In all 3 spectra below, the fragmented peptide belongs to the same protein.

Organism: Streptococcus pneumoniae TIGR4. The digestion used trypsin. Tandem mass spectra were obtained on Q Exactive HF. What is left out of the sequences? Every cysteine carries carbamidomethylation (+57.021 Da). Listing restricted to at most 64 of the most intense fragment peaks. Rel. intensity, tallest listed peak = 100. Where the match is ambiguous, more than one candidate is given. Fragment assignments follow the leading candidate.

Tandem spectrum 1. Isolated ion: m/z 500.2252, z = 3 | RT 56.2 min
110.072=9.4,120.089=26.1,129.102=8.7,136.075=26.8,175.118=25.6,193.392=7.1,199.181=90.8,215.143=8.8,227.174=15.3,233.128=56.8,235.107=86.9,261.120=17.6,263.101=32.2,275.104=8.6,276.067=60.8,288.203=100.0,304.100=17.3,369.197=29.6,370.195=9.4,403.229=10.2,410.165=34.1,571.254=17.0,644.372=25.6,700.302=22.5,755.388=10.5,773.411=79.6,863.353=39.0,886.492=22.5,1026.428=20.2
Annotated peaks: 175.12 = y(1)+, 369.20 = y(3)+, 571.25 = y(5)+, 700.30 = y(6)+, 863.35 = y(7)+, 1026.43 = y(8)+, 263.10 = b(2)+, 235.11 = a(2)+, 110.07 = immonium H, 136.08 = immonium Y
Top candidate: DFIPYYESDGHR, firm, 99%
Probably co-isolated: IIEQLDLR (2+), giving 227.17 = b(2)+, 288.20 = y(2)+, 403.23 = y(3)+, 644.37 = y(5)+, 773.41 = y(6)+, 886.49 = y(7)+

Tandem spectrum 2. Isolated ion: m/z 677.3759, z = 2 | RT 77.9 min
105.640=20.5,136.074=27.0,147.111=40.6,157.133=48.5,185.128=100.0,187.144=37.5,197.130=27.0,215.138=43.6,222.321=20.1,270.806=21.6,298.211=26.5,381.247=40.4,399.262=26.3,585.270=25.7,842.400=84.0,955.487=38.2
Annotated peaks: 147.11 = y(1)+, 585.27 = y(5)+, 842.40 = y(8)+, 955.49 = y(9)+, 185.13 = b(2)+, 298.21 = b(3)+, 399.26 = b(4)+, 381.25 = b(4)-H2O+, 157.13 = a(2)+, 187.14 = int IT-CO, 215.14 = int IT, 136.07 = immonium Y
Top candidate: LAITISGLSGYMK, firm, 99%

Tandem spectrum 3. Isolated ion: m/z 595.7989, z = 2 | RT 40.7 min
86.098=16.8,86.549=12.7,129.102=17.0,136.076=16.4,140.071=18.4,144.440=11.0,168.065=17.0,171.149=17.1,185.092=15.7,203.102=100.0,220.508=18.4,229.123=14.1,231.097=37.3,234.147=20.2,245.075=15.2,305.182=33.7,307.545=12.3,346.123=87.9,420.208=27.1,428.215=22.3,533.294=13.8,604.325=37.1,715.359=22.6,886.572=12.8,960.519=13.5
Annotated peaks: 234.15 = y(2)+, 305.18 = y(3)+, 420.21 = y(4)+, 533.29 = y(5)+, 604.33 = y(6)+, 231.10 = b(2)+, 346.12 = b(3)+, 129.10 = y(1)-H2O+, 715.36 = y(7)-NH3+, 203.10 = a(2)+, 245.08 = int ED, 428.22 = int DLQA, 86.10 = immonium L/I
Top candidate: TEDLQALDASK, firm, 99%

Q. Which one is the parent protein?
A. Putative endo-beta-N-acetylglucosaminidase (lytB, P59205).

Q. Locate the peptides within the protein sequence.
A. LAITISGLSGYMK (428-440), TEDLQALDASK (441-451), DFIPYYESDGHR (452-463).

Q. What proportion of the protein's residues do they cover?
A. The coverage comes to 36 of 658 residues, or 5%.